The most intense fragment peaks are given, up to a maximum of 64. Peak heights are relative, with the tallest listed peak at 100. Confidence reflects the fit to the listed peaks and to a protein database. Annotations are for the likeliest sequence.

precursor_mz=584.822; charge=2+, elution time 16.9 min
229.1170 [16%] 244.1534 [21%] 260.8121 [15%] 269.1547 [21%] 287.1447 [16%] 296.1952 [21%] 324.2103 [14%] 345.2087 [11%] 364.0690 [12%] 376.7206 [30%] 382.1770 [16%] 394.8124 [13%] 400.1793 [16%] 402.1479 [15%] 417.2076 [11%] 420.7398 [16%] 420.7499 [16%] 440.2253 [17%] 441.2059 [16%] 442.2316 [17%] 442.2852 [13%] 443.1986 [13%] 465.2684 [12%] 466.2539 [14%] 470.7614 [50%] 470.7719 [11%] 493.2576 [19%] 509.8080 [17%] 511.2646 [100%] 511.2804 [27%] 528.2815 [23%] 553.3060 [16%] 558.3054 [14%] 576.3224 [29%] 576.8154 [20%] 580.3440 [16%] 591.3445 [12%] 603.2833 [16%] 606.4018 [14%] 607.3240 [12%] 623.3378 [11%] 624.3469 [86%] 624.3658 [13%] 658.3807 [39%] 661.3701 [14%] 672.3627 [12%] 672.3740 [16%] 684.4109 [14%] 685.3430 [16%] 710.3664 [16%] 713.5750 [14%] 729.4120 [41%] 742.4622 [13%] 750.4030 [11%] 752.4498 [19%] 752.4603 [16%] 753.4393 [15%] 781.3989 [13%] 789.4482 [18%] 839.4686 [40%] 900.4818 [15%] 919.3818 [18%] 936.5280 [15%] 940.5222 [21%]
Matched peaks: {"229.1170": "b2", "376.7206": "y7^2", "440.2253": "y4", "442.2316": "b9-NH3^2", "470.7614": "y9^2", "511.2646": "y5", "528.2815": "y10^2", "607.3240": "y6-NH3", "624.3469": "y6", "658.3807": "b6", "729.4120": "b7", "752.4498": "y7", "839.4686": "y8", "900.4818": "b9", "940.5222": "y9"}
Likeliest peptide: LDTSKLAGNLH
ID confidence: 99%
PTMs: none
Elemental formula: C50H85N15O17
Intensity explained: 41%
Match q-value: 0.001
From protein: AHNAK nucleoprotein (Ahnak, E9Q616)
Species: Mus musculus
Precursor neutral mass: 1167.629 Da
Residues whose order the peaks leave open: G8-N9, L10-H11

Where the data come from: The sample originates from Mus musculus. Endogenous peptide extraction from mouse plasma (6 µL equivalent) and organs (400 µg equivalent); timsTOF HT LC-MS with DDA and DIA acquisition; some liver DDA runs compare precursor charge ranges 1-5 and 2-5. Was there a digestion step? No, the peptides were measured without protease treatment. Analysis was carried out on timsTOF HT.